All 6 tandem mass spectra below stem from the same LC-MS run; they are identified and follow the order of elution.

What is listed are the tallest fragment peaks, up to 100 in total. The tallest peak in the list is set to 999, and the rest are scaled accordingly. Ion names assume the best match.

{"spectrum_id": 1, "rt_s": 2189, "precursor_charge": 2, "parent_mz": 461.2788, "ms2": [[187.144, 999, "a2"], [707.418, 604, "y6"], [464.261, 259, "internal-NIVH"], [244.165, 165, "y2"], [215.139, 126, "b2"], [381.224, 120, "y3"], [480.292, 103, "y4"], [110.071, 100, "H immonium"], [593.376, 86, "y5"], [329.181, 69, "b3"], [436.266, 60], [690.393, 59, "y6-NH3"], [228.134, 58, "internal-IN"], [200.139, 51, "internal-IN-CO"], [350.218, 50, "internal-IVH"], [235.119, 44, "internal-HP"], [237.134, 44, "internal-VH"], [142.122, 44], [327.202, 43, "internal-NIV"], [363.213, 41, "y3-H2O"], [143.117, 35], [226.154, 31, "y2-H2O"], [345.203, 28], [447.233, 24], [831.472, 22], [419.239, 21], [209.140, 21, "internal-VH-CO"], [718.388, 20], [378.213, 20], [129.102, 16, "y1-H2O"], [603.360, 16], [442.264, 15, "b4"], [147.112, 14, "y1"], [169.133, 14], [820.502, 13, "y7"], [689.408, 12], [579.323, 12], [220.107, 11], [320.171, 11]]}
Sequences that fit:
  TINIVHPK, 99%

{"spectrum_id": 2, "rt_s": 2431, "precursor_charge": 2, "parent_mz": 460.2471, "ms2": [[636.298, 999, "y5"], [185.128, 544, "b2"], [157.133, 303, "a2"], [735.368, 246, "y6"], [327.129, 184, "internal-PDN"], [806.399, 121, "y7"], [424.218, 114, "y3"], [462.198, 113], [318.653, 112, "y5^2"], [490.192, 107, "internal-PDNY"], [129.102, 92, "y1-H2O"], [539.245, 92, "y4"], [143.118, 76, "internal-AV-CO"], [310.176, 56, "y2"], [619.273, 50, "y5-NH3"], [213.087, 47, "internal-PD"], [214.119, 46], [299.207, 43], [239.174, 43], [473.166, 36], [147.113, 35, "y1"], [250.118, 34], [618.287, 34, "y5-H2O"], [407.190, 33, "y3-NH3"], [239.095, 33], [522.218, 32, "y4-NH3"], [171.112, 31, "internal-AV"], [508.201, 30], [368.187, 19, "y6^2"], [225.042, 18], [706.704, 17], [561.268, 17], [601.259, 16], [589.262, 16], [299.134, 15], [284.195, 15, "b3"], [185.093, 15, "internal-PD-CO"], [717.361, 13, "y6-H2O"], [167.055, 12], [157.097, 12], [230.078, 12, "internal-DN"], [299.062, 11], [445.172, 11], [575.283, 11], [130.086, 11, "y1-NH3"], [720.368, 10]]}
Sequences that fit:
  LAVPDNYK, 99%

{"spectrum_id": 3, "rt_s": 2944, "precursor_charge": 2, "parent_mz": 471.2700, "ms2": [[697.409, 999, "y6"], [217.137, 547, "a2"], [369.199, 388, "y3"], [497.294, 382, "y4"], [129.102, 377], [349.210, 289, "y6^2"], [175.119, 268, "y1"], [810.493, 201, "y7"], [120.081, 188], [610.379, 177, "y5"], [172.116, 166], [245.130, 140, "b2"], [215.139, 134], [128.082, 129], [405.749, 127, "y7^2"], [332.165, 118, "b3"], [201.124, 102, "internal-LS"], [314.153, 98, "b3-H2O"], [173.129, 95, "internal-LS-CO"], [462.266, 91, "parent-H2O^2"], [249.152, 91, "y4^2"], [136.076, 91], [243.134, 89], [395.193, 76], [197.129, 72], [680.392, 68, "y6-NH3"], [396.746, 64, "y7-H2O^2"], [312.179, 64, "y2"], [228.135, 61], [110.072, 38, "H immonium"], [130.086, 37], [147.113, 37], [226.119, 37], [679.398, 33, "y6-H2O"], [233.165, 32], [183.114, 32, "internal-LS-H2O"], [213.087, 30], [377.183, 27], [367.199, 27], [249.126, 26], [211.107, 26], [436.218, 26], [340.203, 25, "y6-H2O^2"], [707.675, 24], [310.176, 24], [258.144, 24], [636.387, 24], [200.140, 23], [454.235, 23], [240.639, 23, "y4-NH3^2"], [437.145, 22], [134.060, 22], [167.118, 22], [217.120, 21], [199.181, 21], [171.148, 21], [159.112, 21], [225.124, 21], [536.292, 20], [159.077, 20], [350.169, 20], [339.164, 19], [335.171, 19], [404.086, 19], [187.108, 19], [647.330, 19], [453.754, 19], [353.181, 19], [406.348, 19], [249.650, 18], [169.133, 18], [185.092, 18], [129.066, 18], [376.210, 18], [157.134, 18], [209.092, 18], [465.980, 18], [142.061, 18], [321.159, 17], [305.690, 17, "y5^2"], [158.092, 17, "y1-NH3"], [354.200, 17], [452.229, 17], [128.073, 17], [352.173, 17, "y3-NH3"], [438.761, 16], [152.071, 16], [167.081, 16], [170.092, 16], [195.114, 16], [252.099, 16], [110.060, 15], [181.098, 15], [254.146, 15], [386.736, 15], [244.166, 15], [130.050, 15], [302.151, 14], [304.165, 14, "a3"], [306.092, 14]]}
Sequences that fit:
  MLSLKGHR, 99%

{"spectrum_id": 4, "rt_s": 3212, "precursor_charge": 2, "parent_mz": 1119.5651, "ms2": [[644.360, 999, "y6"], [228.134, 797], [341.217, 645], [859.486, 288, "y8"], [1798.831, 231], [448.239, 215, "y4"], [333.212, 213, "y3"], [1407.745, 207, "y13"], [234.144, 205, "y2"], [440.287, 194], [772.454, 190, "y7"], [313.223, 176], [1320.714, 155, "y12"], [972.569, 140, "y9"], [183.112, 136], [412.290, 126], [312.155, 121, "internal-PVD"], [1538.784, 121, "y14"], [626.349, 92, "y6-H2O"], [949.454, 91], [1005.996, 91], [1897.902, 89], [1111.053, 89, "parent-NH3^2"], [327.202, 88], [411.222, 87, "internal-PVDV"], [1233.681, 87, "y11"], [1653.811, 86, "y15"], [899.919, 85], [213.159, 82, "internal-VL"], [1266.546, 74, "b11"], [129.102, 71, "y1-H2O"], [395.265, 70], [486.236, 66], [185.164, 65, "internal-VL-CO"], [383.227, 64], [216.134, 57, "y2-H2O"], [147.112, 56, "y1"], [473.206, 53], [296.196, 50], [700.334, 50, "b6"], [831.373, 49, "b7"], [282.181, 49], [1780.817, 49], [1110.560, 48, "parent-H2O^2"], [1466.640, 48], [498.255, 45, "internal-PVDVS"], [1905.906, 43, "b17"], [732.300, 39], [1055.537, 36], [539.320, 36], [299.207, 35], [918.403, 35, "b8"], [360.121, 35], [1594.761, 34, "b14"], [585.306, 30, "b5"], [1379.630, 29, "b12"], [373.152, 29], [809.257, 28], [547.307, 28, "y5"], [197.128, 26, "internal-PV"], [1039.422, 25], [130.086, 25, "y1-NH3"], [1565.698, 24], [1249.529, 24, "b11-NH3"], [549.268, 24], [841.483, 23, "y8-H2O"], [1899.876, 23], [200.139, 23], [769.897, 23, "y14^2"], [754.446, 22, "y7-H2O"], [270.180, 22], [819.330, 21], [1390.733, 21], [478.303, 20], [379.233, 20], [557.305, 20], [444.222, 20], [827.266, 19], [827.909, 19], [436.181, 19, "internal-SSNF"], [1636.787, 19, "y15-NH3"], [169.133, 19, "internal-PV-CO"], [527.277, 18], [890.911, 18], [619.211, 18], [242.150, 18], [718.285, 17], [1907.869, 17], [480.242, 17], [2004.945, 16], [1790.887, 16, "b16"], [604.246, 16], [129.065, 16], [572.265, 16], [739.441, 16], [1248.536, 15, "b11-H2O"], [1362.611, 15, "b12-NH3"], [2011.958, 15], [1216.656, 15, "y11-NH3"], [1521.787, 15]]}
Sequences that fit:
  (+42.01)-AVLVC(+57.02)DMSSNFLSKPVDVSK, 95%

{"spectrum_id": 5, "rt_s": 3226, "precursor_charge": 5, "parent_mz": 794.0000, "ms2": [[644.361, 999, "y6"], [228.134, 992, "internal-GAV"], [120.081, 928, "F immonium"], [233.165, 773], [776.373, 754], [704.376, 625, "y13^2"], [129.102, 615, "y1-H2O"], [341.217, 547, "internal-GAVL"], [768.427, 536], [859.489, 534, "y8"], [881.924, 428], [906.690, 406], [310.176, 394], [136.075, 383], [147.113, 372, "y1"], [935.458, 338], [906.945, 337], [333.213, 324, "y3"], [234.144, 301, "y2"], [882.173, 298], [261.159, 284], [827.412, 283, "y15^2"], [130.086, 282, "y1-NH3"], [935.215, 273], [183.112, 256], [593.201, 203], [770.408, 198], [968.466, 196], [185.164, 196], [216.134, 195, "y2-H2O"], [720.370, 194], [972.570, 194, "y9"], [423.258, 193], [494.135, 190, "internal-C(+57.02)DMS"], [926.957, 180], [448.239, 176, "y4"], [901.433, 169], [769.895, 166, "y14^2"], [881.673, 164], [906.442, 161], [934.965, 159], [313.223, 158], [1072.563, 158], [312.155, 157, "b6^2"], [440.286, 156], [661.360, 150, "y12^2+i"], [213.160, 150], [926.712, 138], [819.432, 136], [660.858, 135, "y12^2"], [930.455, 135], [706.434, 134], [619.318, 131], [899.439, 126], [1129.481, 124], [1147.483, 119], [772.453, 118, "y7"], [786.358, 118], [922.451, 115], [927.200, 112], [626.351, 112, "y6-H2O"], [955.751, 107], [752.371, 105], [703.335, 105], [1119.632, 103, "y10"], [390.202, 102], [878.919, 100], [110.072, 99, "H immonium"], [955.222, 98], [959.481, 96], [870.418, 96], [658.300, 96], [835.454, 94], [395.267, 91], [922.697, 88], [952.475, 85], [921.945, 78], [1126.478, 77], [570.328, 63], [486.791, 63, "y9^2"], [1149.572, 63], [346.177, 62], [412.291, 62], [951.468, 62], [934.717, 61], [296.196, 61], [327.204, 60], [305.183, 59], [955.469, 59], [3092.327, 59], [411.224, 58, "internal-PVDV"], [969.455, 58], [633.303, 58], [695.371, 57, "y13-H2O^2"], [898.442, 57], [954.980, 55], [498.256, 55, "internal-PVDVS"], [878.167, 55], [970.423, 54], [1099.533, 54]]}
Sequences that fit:
  ETVHGVEFDFIPDVKGAVLVC(+57.02)DMSSNFLSKPVDVSK, 90%

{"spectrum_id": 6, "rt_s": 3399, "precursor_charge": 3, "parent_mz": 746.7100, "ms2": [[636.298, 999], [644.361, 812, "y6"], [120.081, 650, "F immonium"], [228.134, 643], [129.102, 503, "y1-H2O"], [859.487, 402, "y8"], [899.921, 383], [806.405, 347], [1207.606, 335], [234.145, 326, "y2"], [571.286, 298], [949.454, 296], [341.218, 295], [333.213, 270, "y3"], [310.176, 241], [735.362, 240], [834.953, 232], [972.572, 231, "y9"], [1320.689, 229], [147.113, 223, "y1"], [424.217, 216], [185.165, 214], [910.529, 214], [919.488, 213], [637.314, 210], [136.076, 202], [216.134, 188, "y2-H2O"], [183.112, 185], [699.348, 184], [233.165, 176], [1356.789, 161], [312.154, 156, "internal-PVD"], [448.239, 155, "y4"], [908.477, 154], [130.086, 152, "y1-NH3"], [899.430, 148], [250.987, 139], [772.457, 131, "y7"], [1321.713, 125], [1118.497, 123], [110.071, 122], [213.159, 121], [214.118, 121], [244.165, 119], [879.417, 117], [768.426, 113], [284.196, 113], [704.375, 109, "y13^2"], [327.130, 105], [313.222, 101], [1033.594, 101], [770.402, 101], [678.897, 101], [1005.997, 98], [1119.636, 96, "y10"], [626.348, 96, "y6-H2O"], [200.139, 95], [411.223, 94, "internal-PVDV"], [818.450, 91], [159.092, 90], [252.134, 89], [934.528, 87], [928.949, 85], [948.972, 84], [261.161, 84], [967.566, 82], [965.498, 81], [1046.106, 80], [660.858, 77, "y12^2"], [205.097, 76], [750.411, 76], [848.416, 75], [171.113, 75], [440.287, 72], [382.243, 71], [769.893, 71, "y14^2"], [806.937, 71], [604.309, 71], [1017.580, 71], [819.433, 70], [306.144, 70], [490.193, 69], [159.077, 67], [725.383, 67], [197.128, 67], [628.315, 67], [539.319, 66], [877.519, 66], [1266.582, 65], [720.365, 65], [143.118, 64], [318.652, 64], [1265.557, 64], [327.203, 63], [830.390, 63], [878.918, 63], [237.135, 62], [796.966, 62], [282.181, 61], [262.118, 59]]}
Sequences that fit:
  (+42.01)-AVLVC(+57.02)DMSSNFLSKPVDVSK, 99%

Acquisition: The sample was obtained from Homo sapiens. These are HCD spectra.